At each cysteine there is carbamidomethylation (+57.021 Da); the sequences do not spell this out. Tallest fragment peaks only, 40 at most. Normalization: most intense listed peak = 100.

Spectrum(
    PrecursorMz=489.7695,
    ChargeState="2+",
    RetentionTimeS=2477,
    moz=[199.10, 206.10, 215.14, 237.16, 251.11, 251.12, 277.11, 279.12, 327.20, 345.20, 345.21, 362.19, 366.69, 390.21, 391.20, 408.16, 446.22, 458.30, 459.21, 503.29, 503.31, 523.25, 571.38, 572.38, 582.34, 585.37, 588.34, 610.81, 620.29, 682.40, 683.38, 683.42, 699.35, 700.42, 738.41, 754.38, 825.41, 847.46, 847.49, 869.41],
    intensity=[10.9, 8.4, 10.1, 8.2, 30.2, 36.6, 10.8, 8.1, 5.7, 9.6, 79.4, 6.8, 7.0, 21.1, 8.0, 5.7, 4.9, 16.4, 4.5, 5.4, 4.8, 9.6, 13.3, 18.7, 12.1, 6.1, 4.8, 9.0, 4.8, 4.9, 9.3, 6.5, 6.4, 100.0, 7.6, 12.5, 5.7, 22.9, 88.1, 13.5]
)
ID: MFELLPTK (confidence 0.99)
Elemental formula: C46H75N9O12S | Monoisotopic mass: 977.5256 Da | Mass error: -1.2 ppm | Cleavages seen: 5 of 7 | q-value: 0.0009 | Source protein: Glucosyltransferase (CCNA_00501, A0A0H3C602) | Taxon: Caulobacter vibrioides | Cleavage: one end was not made by the enzyme
Identified fragments:
a2+: 251.12
y3-H2O+: 327.20
y3+: 345.21
b3+: 408.16
y4+: 458.30
internal FELL: 503.29
y5+: 571.38
y6+: 700.42
y7+: 847.49

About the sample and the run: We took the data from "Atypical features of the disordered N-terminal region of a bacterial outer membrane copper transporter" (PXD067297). The sample is from Caulobacter vibrioides NA1000. The sample: strain: NA1000; medium: PYE. Enzyme used for proteolysis: trypsin. What were the spectra measured on? timsTOF Pro.